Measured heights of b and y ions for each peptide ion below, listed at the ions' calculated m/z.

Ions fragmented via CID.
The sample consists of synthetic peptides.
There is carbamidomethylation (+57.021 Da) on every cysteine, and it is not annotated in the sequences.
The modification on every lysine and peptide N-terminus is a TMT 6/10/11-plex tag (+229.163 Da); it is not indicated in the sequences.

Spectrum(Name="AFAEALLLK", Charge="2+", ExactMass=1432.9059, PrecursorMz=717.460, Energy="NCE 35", peak_list={301.207: (26, "b_1"), 376.276: (79, "y_1"), 448.276: (37, "b_2"), 489.360: (86, "y_2"), 519.313: (29, "b_3"), 602.444: (68, "y_3"), 648.355: (100, "b_4"), 719.393: (8, "b_5"), 786.565: (60, "y_5"), 832.477: (89, "b_6"), 915.608: (31, "y_6"), 945.561: (82, "b_7"), 986.645: (39, "y_7"), 1058.645: (39, "b_8"), 1133.713: (48, "y_8")})

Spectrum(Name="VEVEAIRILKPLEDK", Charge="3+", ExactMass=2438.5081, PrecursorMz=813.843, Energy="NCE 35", peak_list={329.239: (3, "b_1"), 376.276: (35, "y_1"), 458.281: (10, "b_2"), 491.303: (6, "y_2"), 513.811: (3, "b_7^2+"), 594.374: (3, "y_6^2+"), 626.895: (3, "b_9^2+"), 650.916: (3, "y_7^2+"), 686.392: (10, "b_4"), 707.458: (3, "y_8^2+"), 757.429: (3, "b_5"), 785.508: (6, "y_9^2+"), 805.524: (26, "b_10^2+"), 830.482: (23, "y_5"), 877.569: (23, "y_11^2+"), 910.592: (3, "b_12^2+"), 942.090: (6, "y_12^2+"), 975.114: (13, "b_13^2+"), 991.624: (6, "y_13^2+"), 1032.627: (100, "b_14^2+"), 1056.146: (26, "y_14^2+")})

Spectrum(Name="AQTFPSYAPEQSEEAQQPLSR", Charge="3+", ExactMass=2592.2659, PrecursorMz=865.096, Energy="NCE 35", peak_list={262.151: (3, "y_2"), 301.207: (4, "b_1"), 375.235: (1, "y_3"), 429.266: (4, "b_2"), 472.288: (95, "y_4"), 529.267: (3, "y_9^2+"), 530.314: (8, "b_3"), 572.783: (3, "y_10^2+"), 600.346: (40, "y_5"), 636.813: (4, "y_11^2+"), 677.382: (49, "b_4"), 701.334: (6, "y_12^2+"), 728.405: (22, "y_6"), 749.860: (60, "y_13^2+"), 774.435: (4, "b_5"), 785.379: (12, "y_14^2+"), 799.442: (22, "y_7"), 910.427: (1, "y_16^2+"), 928.485: (16, "y_8"), 958.953: (6, "y_17^2+"), 1024.530: (38, "b_7"), 1057.527: (6, "y_9"), 1095.567: (100, "b_8"), 1144.559: (9, "y_10"), 1147.040: (3, "y_20^2+"), 1192.620: (1, "b_9"), 1272.618: (1, "y_11"), 1321.663: (4, "b_10"), 1449.721: (5, "b_11"), 1498.713: (8, "y_13"), 1536.753: (1, "b_12"), 1665.796: (1, "b_13")})

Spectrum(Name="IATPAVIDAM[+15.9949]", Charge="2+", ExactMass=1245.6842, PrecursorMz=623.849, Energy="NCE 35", peak_list={237.090: (13, "y_2"), 343.254: (6, "b_1"), 352.117: (26, "y_3"), 414.291: (6, "b_2"), 465.201: (42, "y_4"), 515.339: (23, "b_3"), 564.270: (23, "y_5"), 612.392: (48, "b_4"), 683.429: (23, "b_5"), 732.360: (16, "y_7"), 782.497: (100, "b_6"), 833.407: (10, "y_8"), 895.581: (77, "b_7"), 904.444: (3, "y_9"), 1010.608: (26, "b_8"), 1081.646: (39, "b_9")})

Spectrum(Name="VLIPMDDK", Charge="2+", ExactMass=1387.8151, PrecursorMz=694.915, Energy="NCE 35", peak_list={329.239: (19, "b_1"), 376.276: (30, "y_1"), 417.715: (1, "y_5^2+"), 442.323: (47, "b_2"), 474.257: (1, "y_6^2+"), 491.303: (23, "y_2"), 555.407: (67, "b_3"), 606.330: (3, "y_3"), 737.370: (3, "y_4"), 834.423: (100, "y_5"), 898.527: (17, "b_6"), 947.507: (14, "y_6"), 1013.554: (18, "b_7"), 1060.591: (18, "y_7")})

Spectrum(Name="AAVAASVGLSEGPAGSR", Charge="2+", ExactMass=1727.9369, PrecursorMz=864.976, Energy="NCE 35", peak_list={301.207: (2, "b_1"), 319.172: (2, "y_3"), 372.244: (5, "b_2"), 390.210: (1, "y_4"), 471.313: (8, "b_3"), 515.270: (5, "y_11^2+"), 542.350: (4, "b_4"), 544.284: (100, "y_6"), 613.387: (61, "b_5"), 673.326: (13, "y_7"), 700.419: (50, "b_6"), 760.358: (33, "y_8"), 799.488: (27, "b_7"), 873.442: (13, "y_9"), 930.464: (87, "y_10"), 969.593: (35, "b_9"), 1029.532: (33, "y_11"), 1056.625: (16, "b_10"), 1116.564: (65, "y_12"), 1185.668: (34, "b_11"), 1187.601: (66, "y_13"), 1242.689: (12, "b_12"), 1258.639: (99, "y_14"), 1339.742: (2, "b_13"), 1357.707: (38, "y_15"), 1410.779: (6, "b_14"), 1428.744: (39, "y_16"), 1467.800: (2, "b_15"), 1554.833: (8, "b_16")})

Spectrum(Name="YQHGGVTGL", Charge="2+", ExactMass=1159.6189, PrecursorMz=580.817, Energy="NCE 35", peak_list={290.171: (11, "y_3"), 358.190: (20, "b_4^2+"), 386.701: (76, "b_5^2+"), 389.239: (1, "y_4"), 393.234: (3, "b_1"), 436.235: (100, "b_6^2+"), 486.759: (49, "b_7^2+"), 503.282: (7, "y_6"), 515.269: (68, "b_8^2+"), 521.292: (16, "b_2"), 640.341: (7, "y_7"), 658.351: (39, "b_3"), 715.372: (11, "b_4"), 772.394: (9, "b_5"), 871.462: (24, "b_6")})

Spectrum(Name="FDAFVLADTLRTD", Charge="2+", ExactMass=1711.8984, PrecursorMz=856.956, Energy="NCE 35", peak_list={377.239: (10, "b_1"), 391.194: (2, "y_3"), 492.266: (69, "b_2"), 504.278: (3, "y_4"), 563.303: (17, "b_3"), 605.325: (100, "y_5"), 668.841: (1, "y_12^2+"), 710.371: (35, "b_4"), 720.352: (10, "y_6"), 739.914: (59, "b_11^2+"), 790.438: (33, "b_12^2+"), 791.389: (22, "y_7"), 809.440: (45, "b_5"), 904.473: (19, "y_8"), 922.524: (26, "b_6"), 993.561: (16, "b_7"), 1003.542: (15, "y_9"), 1108.588: (88, "b_8"), 1150.610: (14, "y_10"), 1209.635: (4, "b_9"), 1221.647: (49, "y_11"), 1322.719: (2, "b_10"), 1336.674: (13, "y_12")})

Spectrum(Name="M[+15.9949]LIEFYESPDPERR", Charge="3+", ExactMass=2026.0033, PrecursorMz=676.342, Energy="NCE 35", peak_list={279.161: (100, "y_4^2+"), 331.220: (6, "y_2"), 428.717: (39, "y_7^2+"), 648.304: (28, "y_10^2+"), 732.416: (11, "b_4"), 879.485: (6, "b_5"), 926.953: (11, "b_13^2+"), 1171.591: (11, "b_7"), 1470.702: (22, "b_10")})